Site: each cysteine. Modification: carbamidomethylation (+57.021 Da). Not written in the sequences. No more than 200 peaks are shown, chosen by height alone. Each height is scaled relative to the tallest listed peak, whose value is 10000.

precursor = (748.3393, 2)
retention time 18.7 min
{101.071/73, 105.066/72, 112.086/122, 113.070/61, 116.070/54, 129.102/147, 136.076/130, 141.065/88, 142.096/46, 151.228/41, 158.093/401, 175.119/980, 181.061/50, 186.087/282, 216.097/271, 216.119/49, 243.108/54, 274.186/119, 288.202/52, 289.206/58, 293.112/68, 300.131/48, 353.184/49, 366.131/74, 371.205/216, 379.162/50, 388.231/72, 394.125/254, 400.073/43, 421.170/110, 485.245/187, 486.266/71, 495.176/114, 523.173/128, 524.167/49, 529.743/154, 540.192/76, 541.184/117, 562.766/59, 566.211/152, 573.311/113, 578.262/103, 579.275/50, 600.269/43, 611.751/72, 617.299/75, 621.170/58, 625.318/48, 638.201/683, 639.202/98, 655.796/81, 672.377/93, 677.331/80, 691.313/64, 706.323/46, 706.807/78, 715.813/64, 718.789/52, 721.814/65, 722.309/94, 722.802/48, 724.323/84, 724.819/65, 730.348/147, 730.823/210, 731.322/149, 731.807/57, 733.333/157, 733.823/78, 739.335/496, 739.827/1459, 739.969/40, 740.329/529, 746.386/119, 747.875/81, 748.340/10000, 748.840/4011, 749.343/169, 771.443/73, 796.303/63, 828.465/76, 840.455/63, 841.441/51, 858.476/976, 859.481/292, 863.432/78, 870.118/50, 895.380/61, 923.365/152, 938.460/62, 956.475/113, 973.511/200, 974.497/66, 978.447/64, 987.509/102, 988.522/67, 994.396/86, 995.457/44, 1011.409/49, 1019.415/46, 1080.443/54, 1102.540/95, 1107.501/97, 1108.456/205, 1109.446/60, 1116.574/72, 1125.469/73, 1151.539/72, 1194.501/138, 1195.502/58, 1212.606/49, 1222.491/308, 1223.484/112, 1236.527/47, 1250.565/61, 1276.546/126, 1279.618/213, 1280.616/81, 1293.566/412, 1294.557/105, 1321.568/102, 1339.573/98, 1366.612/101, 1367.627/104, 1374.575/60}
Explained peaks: 175.119 -> y1 +R, 274.186 -> y2 +V, 388.231 -> y3 +N, 573.311 -> y5 +AN, 672.377 -> y6 +V, 771.443 -> y7 +V, 858.476 -> y8 +S, 973.511 -> y9 +D, 1102.540 -> y10 +E, 655.796 -> y12++ +GE[Cation:Na], 691.313 -> y13++ +A, 186.087 -> b2 +NA, 243.108 -> b3 +G, 394.125 -> b4 +E[Cation:Na], 523.173 -> b5 +E, 638.201 -> b6 +D, 923.365 -> b9 +SVV, 994.396 -> b10 +A, 1108.456 -> b11 +N, 1222.491 -> b12 +N, 1321.568 -> b13 +V, 371.205 -> y3-NH3, 485.245 -> y4-NH3, 840.455 -> y8-H2O, 841.441 -> y8-NH3, 956.475 -> y9-NH3, 1236.527 -> y11-NH3, 1293.566 -> y12-NH3, 621.170 -> b6-NH3, 158.093 -> a2, 495.176 -> a5, 895.380 -> a9, 1194.501 -> a12, 739.335 -> precursor-H2O++, 739.827 -> precursor-NH3++, 748.340 -> precursor++, 300.131 -> internal ANN, 112.086 -> imm. R-NH3, 639.202 -> b6 M+1, 740.329 -> precursor-NH3++ M+1, 748.840 -> precursor++ M+1, 749.343 -> precursor++ M+2, 859.481 -> y8 M+1, 1195.502 -> a12 M+1, 1223.484 -> b12 M+1
Peptide matches:
1. NAGEEDSVVANNVR and a sodium ion in place of a proton (+21.982 Da), position not fixed by the fragments (90%)
Taxon: Vibrio anguillarum

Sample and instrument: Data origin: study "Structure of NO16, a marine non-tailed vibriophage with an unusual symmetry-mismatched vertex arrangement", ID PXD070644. Species in the dataset: Vibrio anguillarum and Elsinorevirus NO16. The study solves the cryo-EM structure of the non-tailed marine vibriophage NO16 and uses proteomics to identify the proteins in the virion. One run is the whole purified virion preparation. The other is a 60 kDa SDS-PAGE band excised to identify contaminants of the purification. The sample: material: SDS-PAGE gel band (60 kDa) of purified phage preparation; extract: in-gel trypsin digestion. The digestion used trypsin. Instrument: Orbitrap Exploris 240, HCD.